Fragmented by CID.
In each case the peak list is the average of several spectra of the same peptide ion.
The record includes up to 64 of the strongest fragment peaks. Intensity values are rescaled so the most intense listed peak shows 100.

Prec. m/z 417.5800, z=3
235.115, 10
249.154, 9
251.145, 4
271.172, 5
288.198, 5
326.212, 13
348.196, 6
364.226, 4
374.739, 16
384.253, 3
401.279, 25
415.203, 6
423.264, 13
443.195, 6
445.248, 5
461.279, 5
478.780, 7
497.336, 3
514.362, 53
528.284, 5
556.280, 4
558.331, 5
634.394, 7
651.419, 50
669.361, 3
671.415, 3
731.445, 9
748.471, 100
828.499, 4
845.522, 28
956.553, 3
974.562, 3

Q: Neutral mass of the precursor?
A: The expression (m/z − 1.00728) × 3 evaluates to 1249.718 Da.

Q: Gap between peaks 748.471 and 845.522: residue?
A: Delta = 97.051; match: proline (P) (residue mass 97.053).

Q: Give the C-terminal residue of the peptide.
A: R (arginine).

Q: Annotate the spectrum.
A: 235.115 (internal-PH); 249.154 (a2); 251.145 (internal-HI); 271.172 (y2-NH3); 288.198 (y2); 326.212 (y5++); 348.196 (internal-PHI); 364.226 (internal-HII); 374.739 (y6++); 384.253 (y3-NH3); 401.279 (y3); 423.264 (y7++); 445.248 (internal-PPHI); 461.279 (internal-PHII); 478.780 (y8-H2O++); 497.336 (y4-NH3); 514.362 (y4); 558.331 (internal-PPHII); 634.394 (y5-NH3); 651.419 (y5); 671.415 (internal-PPHIIL); 731.445 (y6-NH3); 748.471 (y6); 828.499 (y7-NH3); 845.522 (y7); 956.553 (y8-H2O); 974.562 (y8)

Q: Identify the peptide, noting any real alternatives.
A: YIEPPHIILR, probability 99%

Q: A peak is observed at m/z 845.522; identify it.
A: The m/z 845.522 peak is y7, meaning the last 7 residues (PPHIILR), charge 1+.

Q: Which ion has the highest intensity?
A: m/z 748.471 is assigned as y6, that is, the last 6 residues (PHIILR), charge 1+.

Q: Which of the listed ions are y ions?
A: y2, y3, y4, y5, y6, y7 and y8.